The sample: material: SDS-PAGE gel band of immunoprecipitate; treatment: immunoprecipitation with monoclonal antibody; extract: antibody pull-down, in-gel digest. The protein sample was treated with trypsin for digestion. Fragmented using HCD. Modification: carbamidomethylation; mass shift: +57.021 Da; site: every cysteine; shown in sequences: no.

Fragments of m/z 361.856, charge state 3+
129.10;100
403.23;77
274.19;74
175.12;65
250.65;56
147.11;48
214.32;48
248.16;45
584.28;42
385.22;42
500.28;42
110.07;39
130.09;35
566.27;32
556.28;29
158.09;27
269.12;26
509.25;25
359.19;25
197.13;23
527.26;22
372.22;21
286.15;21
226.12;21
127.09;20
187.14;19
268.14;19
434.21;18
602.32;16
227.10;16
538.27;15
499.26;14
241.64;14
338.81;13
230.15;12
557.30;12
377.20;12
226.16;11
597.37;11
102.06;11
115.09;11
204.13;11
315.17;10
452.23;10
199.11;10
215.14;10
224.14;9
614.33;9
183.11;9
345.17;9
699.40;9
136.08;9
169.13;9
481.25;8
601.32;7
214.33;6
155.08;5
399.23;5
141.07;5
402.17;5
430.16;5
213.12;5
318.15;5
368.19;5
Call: ERPSGGPEVR (very strong, 99%)
Modifications: none; Molecular formula: C44H74N16O16; Bonds covered: 7 of 9; Source protein: Folylpolyglutamate synthase, mitochondrial (FPGS, Q05932); Residues: 400-409; Taxon: Homo sapiens; Measured neutral mass: 1082.546 Da; Stretches of unproven order: E1-R2, P3-S4
Ions assigned:
- 175.12: y(1)
- 274.19: y(2)
- 403.23: y(3)
- 500.28: y(4)
- 250.65: y(4)++
- 557.30: y(5)
- 614.33: y(6)
- 286.15: b(2)
- 527.26: b(5)
- 584.28: b(6)
- 158.09: y(1)-NH3
- 385.22: y(3)-H2O
- 241.64: y(4)-H2O++
- 268.14: b(2)-H2O
- 269.12: b(2)-NH3
- 452.23: b(4)-H2O
- 509.25: b(5)-H2O
- 566.27: b(6)-H2O
- 102.06: a(1)
- 499.26: a(5)
- 556.28: a(6)
- 127.09: int(GP-CO)
- 155.08: int(GP)
- 199.11: int(PE-CO)
- 227.10: int(PE)